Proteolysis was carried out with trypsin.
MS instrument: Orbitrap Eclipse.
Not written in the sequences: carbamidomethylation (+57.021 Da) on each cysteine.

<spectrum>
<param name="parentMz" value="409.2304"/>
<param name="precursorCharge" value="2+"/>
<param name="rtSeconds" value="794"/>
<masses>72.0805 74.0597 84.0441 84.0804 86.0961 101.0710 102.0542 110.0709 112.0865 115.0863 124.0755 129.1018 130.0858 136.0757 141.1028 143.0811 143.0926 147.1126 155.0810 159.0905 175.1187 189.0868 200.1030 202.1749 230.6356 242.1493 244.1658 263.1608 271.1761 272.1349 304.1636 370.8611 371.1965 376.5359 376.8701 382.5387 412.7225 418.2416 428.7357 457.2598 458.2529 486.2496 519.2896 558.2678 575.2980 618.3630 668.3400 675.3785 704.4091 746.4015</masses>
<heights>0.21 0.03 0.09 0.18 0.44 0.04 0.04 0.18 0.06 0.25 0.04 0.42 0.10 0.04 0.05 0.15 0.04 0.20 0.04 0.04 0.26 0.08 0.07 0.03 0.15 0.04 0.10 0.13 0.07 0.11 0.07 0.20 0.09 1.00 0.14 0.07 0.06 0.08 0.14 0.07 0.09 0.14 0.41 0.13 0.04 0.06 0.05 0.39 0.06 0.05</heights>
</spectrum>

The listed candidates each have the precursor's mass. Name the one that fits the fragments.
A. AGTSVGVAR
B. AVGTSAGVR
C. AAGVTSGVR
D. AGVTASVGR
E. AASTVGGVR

Final answer: C, AAGVTSGVR. How many b and y ions match? 2 for A, 2 for B, 7 for C, 3 for D and 4 for E.

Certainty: 99%
Fragment assignments: 175.12 is y1 +R | 418.24 is y4 +SGV | 519.29 is y5 +T | 618.36 is y6 +V | 675.38 is y7 +G | 143.08 is b2 +AA | 200.10 is b3 +G | 115.09 is a2 | 72.08 is Imm-V | 74.06 is Imm-T | 112.09 is Imm-R-17